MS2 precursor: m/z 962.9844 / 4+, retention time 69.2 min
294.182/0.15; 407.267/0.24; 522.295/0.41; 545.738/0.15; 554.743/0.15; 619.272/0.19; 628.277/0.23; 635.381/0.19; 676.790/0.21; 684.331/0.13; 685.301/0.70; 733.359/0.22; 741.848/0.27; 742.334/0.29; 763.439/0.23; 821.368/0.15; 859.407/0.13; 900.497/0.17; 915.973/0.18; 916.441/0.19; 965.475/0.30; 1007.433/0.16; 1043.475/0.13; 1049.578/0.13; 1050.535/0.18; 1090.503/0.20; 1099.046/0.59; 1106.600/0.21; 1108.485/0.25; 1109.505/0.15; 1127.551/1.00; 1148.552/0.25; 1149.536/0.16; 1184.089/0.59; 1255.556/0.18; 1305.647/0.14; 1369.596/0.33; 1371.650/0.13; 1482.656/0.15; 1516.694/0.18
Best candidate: DPNPM[Oxidation]HIDATFNIIGPGIVLSNPDRPC[Trioxidation]HQIDLFK - about even, 55% / DP[Oxidation]NPMHIDATFNIIGPGIVLSNPDRPC[Trioxidation]HQIDLFK - less likely, 15% / DPNP[Oxidation]MHIDATFNIIGPGIVLSNPDRPC[Trioxidation]HQIDLFK - less likely, 15%
Organism: Homo sapiens
Neutral mass: 3847.908 Da
Fragment ions under the best match:
- 294.182: y2
- 407.267: y3
- 522.295: y4
- 545.738: b10-H2O^2+
- 554.743: b10^2+
- 619.272: b11-H2O^2+
- 628.277: b11^2+
- 635.381: y5
- 676.790: b12-NH3^2+
- 685.301: b12^2+
- 741.848: b13^2+
- 763.439: y6
- 821.368: b7
- 859.407: y14^2+
- 900.497: y7
- 965.475: y16^2+
- 1007.433: b9
- 1050.535: y18^2+
- 1099.046: y19^2+
- 1108.485: b10
- 1148.552: y9
- 1255.556: b11
- 1369.596: b12
- 1482.656: b13

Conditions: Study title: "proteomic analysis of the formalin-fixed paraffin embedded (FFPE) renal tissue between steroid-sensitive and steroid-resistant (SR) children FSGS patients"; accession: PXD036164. Sample origin: Homo sapiens. Sample details: material: kidney biopsy, formalin-fixed paraffin-embedded; clinical group: focal segmental glomerulosclerosis (children). The digest was prepared with trypsin. Which instrument and fragmentation? Q Exactive HF and HCD.